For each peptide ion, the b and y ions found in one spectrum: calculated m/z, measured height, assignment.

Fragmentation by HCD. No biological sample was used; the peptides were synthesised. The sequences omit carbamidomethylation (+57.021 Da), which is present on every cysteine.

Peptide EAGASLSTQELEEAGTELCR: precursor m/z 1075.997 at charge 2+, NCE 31
<peaks>
- m/z:175.119 | int:17 | id:y1
- m/z:201.087 | int:4 | id:b2
- m/z:258.108 | int:22 | id:b3
- m/z:329.146 | int:13 | id:b4
- m/z:335.150 | int:23 | id:y2
- m/z:416.178 | int:11 | id:b5
- m/z:448.234 | int:32 | id:y3
- m/z:529.262 | int:12 | id:b6
- m/z:577.276 | int:21 | id:y4
- m/z:616.294 | int:5 | id:b7
- m/z:678.324 | int:16 | id:y5
- m/z:717.341 | int:6 | id:b8
- m/z:735.345 | int:82 | id:y6
- m/z:806.383 | int:83 | id:y7
- m/z:845.400 | int:5 | id:b9
- m/z:935.425 | int:72 | id:y8
- m/z:974.443 | int:6 | id:b10
- m/z:1064.468 | int:81 | id:y9
- m/z:1087.527 | int:3 | id:b11
- m/z:1177.552 | int:87 | id:y10
- m/z:1306.594 | int:67 | id:y11
- m/z:1416.649 | int:10 | id:b14
- m/z:1434.653 | int:50 | id:y12
- m/z:1535.701 | int:59 | id:y13
- m/z:1622.733 | int:100 | id:y14
- m/z:1735.817 | int:21 | id:y15
- m/z:1822.849 | int:16 | id:y16
</peaks>

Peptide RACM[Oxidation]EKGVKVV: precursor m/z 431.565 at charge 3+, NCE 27
<peaks>
- m/z:118.086 | int:36 | id:y1
- m/z:194.592 | int:2 | id:b3^2
- m/z:217.155 | int:20 | id:y2
- m/z:228.146 | int:3 | id:b2
- m/z:345.250 | int:4 | id:y3
- m/z:388.176 | int:6 | id:b3
- m/z:396.678 | int:2 | id:b6^2
- m/z:425.189 | int:12 | id:b7^2
- m/z:474.723 | int:32 | id:b8^2
- m/z:501.340 | int:6 | id:y5
- m/z:535.212 | int:7 | id:b4
- m/z:538.771 | int:100 | id:b9^2
- m/z:588.305 | int:44 | id:b10^2
- m/z:629.434 | int:4 | id:y6
- m/z:664.254 | int:14 | id:b5
- m/z:792.349 | int:6 | id:b6
- m/z:849.371 | int:3 | id:b7
- m/z:948.439 | int:19 | id:b8
</peaks>

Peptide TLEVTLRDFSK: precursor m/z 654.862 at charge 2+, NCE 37
<peaks>
- m/z:147.113 | int:16 | id:y1
- m/z:215.139 | int:83 | id:b2
- m/z:234.145 | int:17 | id:y2
- m/z:344.182 | int:33 | id:b3
- m/z:381.213 | int:14 | id:y3
- m/z:433.740 | int:3 | id:y7^2
- m/z:443.250 | int:3 | id:b4
- m/z:483.274 | int:8 | id:y8^2
- m/z:496.240 | int:5 | id:y4
- m/z:544.298 | int:1 | id:b5
- m/z:547.796 | int:13 | id:y9^2
- m/z:604.338 | int:8 | id:y10^2
- m/z:652.341 | int:11 | id:y5
- m/z:765.425 | int:17 | id:y6
- m/z:813.483 | int:3 | id:b7
- m/z:866.473 | int:74 | id:y7
- m/z:928.510 | int:18 | id:b8
- m/z:965.541 | int:70 | id:y8
- m/z:1075.578 | int:4 | id:b9
- m/z:1094.584 | int:100 | id:y9
- m/z:1162.610 | int:5 | id:b10
- m/z:1207.668 | int:4 | id:y10
</peaks>

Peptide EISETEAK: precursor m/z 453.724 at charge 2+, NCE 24
<peaks>
- m/z:147.113 | int:16 | id:y1
- m/z:218.150 | int:10 | id:y2
- m/z:243.134 | int:22 | id:b2
- m/z:389.203 | int:27 | id:y7^2
- m/z:448.240 | int:8 | id:y4
- m/z:577.283 | int:14 | id:y5
- m/z:664.315 | int:100 | id:y6
</peaks>

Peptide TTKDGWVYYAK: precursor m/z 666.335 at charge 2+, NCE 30
<peaks>
- m/z:147.113 | int:39 | id:y1
- m/z:203.103 | int:17 | id:b2
- m/z:218.150 | int:34 | id:y2
- m/z:331.198 | int:3 | id:b3
- m/z:381.213 | int:28 | id:y3
- m/z:446.225 | int:18 | id:b4
- m/z:503.246 | int:2 | id:b5
- m/z:544.277 | int:35 | id:y4
- m/z:565.287 | int:98 | id:y9^2
- m/z:593.282 | int:2 | id:b10^2
- m/z:615.811 | int:30 | id:y10^2
- m/z:643.345 | int:20 | id:y5
- m/z:689.325 | int:7 | id:b6
- m/z:788.394 | int:15 | id:b7
- m/z:829.424 | int:12 | id:y6
- m/z:886.446 | int:49 | id:y7
- m/z:951.457 | int:16 | id:b8
- m/z:1001.473 | int:100 | id:y8
- m/z:1114.520 | int:4 | id:b9
- m/z:1129.568 | int:49 | id:y9
- m/z:1185.557 | int:6 | id:b10
- m/z:1230.615 | int:3 | id:y10
</peaks>

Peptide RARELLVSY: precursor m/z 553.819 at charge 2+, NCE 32
<peaks>
- m/z:182.081 | int:54 | id:y1
- m/z:228.146 | int:2 | id:b2
- m/z:257.148 | int:23 | id:b4^2
- m/z:269.113 | int:100 | id:y2
- m/z:313.690 | int:17 | id:b5^2
- m/z:368.182 | int:7 | id:y3
- m/z:370.232 | int:52 | id:b6^2
- m/z:384.247 | int:12 | id:b3
- m/z:419.767 | int:83 | id:b7^2
- m/z:463.283 | int:77 | id:b8^2
- m/z:481.266 | int:1 | id:y4
- m/z:513.289 | int:4 | id:b4
- m/z:594.350 | int:3 | id:y5
- m/z:626.373 | int:3 | id:b5
- m/z:739.457 | int:8 | id:b6
- m/z:838.526 | int:8 | id:b7
- m/z:879.493 | int:2 | id:y7
- m/z:950.531 | int:8 | id:y8
</peaks>

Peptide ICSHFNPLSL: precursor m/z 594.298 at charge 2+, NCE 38
<peaks>
- m/z:110.071 | int:9 | id:immonium H
- m/z:132.102 | int:25 | id:y1
- m/z:219.134 | int:34 | id:y2
- m/z:274.122 | int:7 | id:b2
- m/z:323.144 | int:3 | id:b5^2
- m/z:380.166 | int:42 | id:b6^2
- m/z:428.692 | int:12 | id:b7^2
- m/z:429.271 | int:2 | id:y4
- m/z:498.213 | int:17 | id:b4
- m/z:645.281 | int:24 | id:b5
- m/z:759.324 | int:100 | id:b6
- m/z:856.377 | int:8 | id:b7
- m/z:969.461 | int:4 | id:b8
</peaks>

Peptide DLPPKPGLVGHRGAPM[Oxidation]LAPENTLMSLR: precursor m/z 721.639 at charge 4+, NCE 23
<peaks>
- m/z:175.119 | int:2 | id:y1
- m/z:229.118 | int:4 | id:b2
- m/z:288.203 | int:1 | id:y2
- m/z:326.171 | int:1 | id:b3
- m/z:375.235 | int:3 | id:y3
- m/z:506.276 | int:5 | id:y4
- m/z:530.776 | int:50 | id:y9^2
- m/z:547.296 | int:27 | id:b16^3
- m/z:566.295 | int:3 | id:y10^2
- m/z:584.991 | int:61 | id:b17^3
- m/z:608.670 | int:57 | id:b18^3
- m/z:619.360 | int:5 | id:y5
- m/z:656.336 | int:1 | id:y18^3
- m/z:684.035 | int:3 | id:b20^3
- m/z:689.359 | int:3 | id:y19^3
- m/z:698.396 | int:3 | id:b14^2
- m/z:722.049 | int:100 | id:b21^3
- m/z:755.732 | int:2 | id:b22^3
- m/z:793.427 | int:1 | id:b23^3
- m/z:820.440 | int:13 | id:b16^2
- m/z:834.450 | int:5 | id:y7
- m/z:876.983 | int:7 | id:b17^2
- m/z:885.812 | int:6 | id:y25^3
- m/z:912.501 | int:26 | id:b18^2
- m/z:963.493 | int:2 | id:y8
- m/z:1060.546 | int:47 | id:y9
- m/z:1131.583 | int:2 | id:y10
</peaks>

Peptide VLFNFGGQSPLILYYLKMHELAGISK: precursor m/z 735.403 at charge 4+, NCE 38
<peaks>
- m/z:147.113 | int:32 | id:y1
- m/z:213.160 | int:100 | id:b2
- m/z:234.145 | int:89 | id:y2
- m/z:329.176 | int:5 | id:y9^3
- m/z:347.229 | int:12 | id:y3
- m/z:359.211 | int:3 | id:y7^2
- m/z:360.228 | int:11 | id:b3
- m/z:404.250 | int:48 | id:y4
- m/z:427.740 | int:6 | id:y8^2
- m/z:474.271 | int:20 | id:b4
- m/z:475.287 | int:49 | id:y5
- m/z:493.260 | int:6 | id:y9^2
- m/z:518.278 | int:5 | id:y13^3
- m/z:557.308 | int:18 | id:y10^2
- m/z:588.372 | int:29 | id:y6
- m/z:613.850 | int:16 | id:y11^2
- m/z:621.340 | int:28 | id:b5
- m/z:663.713 | int:3 | id:y17^3
- m/z:678.361 | int:3 | id:b6
- m/z:695.382 | int:25 | id:y12^2
- m/z:717.414 | int:35 | id:y7
- m/z:735.410 | int:19 | id:y19^3
- m/z:773.424 | int:3 | id:y21^3
- m/z:776.913 | int:30 | id:y13^2
- m/z:822.447 | int:5 | id:y22^3
- m/z:833.455 | int:26 | id:y14^2
- m/z:854.473 | int:48 | id:y8
- m/z:863.441 | int:6 | id:b8
- m/z:889.997 | int:15 | id:y15^2
- m/z:909.484 | int:3 | id:y24^3
- m/z:946.539 | int:6 | id:y16^2
- m/z:950.473 | int:13 | id:b9
- m/z:985.514 | int:47 | id:y9
- m/z:995.066 | int:16 | id:y17^2
- m/z:1038.582 | int:6 | id:y18^2
- m/z:1113.609 | int:34 | id:y10
- m/z:1159.632 | int:3 | id:y21^2
- m/z:1160.610 | int:6 | id:b11
- m/z:1226.693 | int:19 | id:y11
- m/z:1389.756 | int:18 | id:y12
- m/z:1552.819 | int:18 | id:y13
- m/z:1665.903 | int:10 | id:y14
- m/z:1778.987 | int:3 | id:y15
</peaks>

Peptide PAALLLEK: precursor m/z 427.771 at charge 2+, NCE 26
<peaks>
- m/z:147.113 | int:18 | id:y1
- m/z:169.097 | int:40 | id:b2
- m/z:240.134 | int:19 | id:b3
- m/z:276.155 | int:11 | id:y2
- m/z:353.218 | int:14 | id:b4
- m/z:389.239 | int:12 | id:y3
- m/z:466.302 | int:19 | id:b5
- m/z:502.324 | int:15 | id:y4
- m/z:579.386 | int:9 | id:b6
- m/z:615.408 | int:17 | id:y5
- m/z:686.445 | int:91 | id:y6
- m/z:708.429 | int:4 | id:b7
- m/z:757.482 | int:100 | id:y7
</peaks>